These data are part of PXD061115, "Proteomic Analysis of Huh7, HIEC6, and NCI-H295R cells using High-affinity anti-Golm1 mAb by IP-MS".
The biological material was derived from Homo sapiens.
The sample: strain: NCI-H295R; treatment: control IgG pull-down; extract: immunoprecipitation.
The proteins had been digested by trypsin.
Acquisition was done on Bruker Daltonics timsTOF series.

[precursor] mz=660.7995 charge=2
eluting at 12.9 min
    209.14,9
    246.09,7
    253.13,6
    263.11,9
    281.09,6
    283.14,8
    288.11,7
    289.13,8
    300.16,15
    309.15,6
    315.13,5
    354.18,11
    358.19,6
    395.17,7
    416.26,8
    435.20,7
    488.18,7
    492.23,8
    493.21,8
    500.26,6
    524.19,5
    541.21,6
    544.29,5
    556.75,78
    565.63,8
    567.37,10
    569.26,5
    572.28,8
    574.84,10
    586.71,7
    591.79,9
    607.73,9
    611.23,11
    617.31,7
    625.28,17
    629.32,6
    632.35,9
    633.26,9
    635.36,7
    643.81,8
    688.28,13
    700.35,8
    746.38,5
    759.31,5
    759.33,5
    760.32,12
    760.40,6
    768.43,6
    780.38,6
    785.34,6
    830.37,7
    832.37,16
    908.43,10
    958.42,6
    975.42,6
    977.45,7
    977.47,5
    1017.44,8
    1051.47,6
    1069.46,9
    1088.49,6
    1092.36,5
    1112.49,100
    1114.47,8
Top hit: AHPGAQAFQC[Carbamidomethyl]PH
Assignment confidence: 99%
Mods: carbamidomethylation on C10
Molecular formula: C57H81N19O16S
Calculated monoisotopic mass: 1319.5829 Da
Matched intensity: 39%
Bonds covered: 8 of 11
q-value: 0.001
Order not fixed by the main ion series: P3-G4, A5-Q6, P11-H12
Peak identities: y2 (253.13); y4-NH3 (524.19); y4 (541.21); y10 2+ (556.75); internal PGAQAF (572.28); y11 2+ (625.28); y5 (688.28); y6 (759.33); b8 (780.38); b9 (908.43); y8 (958.42); y10 (1112.49)